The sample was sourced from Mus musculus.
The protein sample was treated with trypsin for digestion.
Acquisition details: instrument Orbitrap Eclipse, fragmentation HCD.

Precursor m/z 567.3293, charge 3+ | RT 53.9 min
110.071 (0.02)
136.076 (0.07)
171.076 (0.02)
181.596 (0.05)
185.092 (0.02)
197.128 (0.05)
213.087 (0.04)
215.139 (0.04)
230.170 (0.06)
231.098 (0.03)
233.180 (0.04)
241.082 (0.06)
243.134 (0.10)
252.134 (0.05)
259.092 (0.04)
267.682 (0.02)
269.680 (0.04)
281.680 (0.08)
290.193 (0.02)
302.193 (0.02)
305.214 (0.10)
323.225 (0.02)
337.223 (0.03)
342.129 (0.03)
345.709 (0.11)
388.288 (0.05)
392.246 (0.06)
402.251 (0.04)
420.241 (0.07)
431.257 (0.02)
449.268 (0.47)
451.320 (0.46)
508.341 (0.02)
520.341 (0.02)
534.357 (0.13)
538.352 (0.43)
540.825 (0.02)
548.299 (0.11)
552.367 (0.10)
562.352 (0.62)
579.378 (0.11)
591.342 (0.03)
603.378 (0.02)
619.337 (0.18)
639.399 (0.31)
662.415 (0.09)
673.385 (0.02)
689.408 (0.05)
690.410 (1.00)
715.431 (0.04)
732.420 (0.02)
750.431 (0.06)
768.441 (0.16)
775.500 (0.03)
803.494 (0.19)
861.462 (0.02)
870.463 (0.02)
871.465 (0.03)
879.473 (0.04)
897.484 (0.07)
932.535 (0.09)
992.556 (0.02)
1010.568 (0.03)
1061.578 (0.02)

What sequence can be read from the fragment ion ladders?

From precursor m/z 567.3293 and charge 3+, the neutral mass comes to 1698.966 Da.

Here is the y series, read from the C-terminus and starting from water plus a proton (19.018):
y1 451.320: +432.302 = K(+304.21)
y2 538.352: +87.032 = S
y3 639.399: +101.047 = T
y4 768.441: +129.042 = E
y5 897.484: +129.043 = E
y6 1010.568: +113.084 = L/I
Step from the last y ion to MH+: 689.41 = a gap, not read here

The b ladder begins at 1.007 (a proton) and is read from the N-terminus:
b1 392.246: +391.239 = S with the terminal +304.21
b2 449.268: +57.022 = G
b3 562.352: +113.084 = L/I
b4 690.410: +128.058 = Q
b5 803.494: +113.084 = L/I
b6 932.535: +129.041 = E
b7 1061.578: +129.043 = E
What is left from the last b ion to MH+ less water: 620.38 = a gap, not read here

Result: [+304.2071]-SGLQLEETSK[+304.2071], 1698.965 Da (calculated). Note that the steps do not separate L from I.

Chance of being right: 99%
Fragment matches: internal ET-18 213.09 | internal LE-28 215.14 | internal ET 231.10 | internal EE-18 241.08 | internal LE 243.13 | internal EE 259.09 | y2^2 269.68 | intact tag 305.21 | b1 392.25 | b2-18 431.26 | b2 449.27 | y1 451.32 | y2-18 520.34 | a3 534.36 | y2 538.35 | b3 562.35 | y3 639.40 | a4 662.42 | b4-17 673.39 | b4 690.41 | y4-18 750.43 | y4 768.44 | a5 775.50 | b5 803.49 | y5-18 879.47 | y5 897.48 | b6 932.54 | y6-18 992.56 | y6 1010.57 | b7 1061.58